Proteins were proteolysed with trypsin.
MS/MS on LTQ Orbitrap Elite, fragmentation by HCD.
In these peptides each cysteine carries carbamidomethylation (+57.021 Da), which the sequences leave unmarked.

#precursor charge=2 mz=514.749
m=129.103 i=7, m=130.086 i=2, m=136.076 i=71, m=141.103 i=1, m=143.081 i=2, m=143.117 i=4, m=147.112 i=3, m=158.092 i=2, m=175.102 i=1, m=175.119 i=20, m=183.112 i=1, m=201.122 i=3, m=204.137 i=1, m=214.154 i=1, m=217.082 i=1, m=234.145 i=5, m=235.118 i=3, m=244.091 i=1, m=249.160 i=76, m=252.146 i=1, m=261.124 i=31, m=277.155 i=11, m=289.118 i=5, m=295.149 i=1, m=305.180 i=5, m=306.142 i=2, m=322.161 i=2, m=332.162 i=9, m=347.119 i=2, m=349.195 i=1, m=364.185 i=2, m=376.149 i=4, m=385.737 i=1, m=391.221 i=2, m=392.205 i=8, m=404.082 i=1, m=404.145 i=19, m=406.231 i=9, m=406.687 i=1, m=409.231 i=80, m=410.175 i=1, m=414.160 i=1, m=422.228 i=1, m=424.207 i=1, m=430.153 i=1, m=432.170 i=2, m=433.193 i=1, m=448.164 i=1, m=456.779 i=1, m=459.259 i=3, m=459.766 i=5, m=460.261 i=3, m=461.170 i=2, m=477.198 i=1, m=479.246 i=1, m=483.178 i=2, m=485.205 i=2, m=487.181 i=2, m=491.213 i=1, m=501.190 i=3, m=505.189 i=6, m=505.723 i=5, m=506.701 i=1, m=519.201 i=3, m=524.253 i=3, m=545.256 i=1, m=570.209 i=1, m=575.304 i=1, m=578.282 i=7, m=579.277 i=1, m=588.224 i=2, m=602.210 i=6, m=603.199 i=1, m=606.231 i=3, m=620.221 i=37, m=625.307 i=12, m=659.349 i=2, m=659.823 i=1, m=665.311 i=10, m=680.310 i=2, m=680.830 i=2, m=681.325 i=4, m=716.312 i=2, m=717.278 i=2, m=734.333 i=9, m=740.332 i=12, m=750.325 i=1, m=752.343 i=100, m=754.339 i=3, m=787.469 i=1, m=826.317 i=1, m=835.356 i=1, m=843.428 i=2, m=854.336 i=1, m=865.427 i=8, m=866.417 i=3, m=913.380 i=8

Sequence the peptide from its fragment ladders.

In neutral form, the 2+ precursor at m/z 514.749 has a mass of 1027.483 Da.

Stepping through the y ions from the C-terminus, beginning from water plus a proton (19.018):
y1 147.112: +128.094 = K
y2 234.145: +87.033 = S
y3 305.180: +71.035 = A
y4 406.231: +101.051 = T
y6 578.282: +172.051 = tentatively D + G, order unknown
y7 665.311: +87.029 = S
y8 752.343: +87.032 = S
y9 865.427: +113.084 = L/I
Delta (MH+ - last y): 163.06 = Y

With a proton (1.007) as the starting point, the b ladder from the N-terminus reads:
b2 277.155: +276.148 = tentatively L/I + Y, order unknown
b3 364.185: +87.030 = S

What the steps support is YLSS[gap 172.051]TASK; they leave the rest open. L stands for leucine or isoleucine, which have the same mass.

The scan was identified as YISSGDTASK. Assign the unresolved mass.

172.051: GD, 172.048 by calculation
The peptide's calculated mass is 1027.482 Da.

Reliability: 99%
Marked peaks:
  129.10 y1-H2O
  130.09 y1-NH3
  136.08 imm. Y
  147.11 y1
  183.11 internal-IS-H2O
  201.12 internal-IS
  217.08 internal-DT
  234.15 y2
  249.16 a2
  277.16 b2
  305.18 y3
  347.12 internal-SSGD
  364.19 b3
  406.23 y4
  424.21 y9-H2O²⁺
  578.28 y6
  665.31 y7
  734.33 y8-H2O
  752.34 y8
  865.43 y9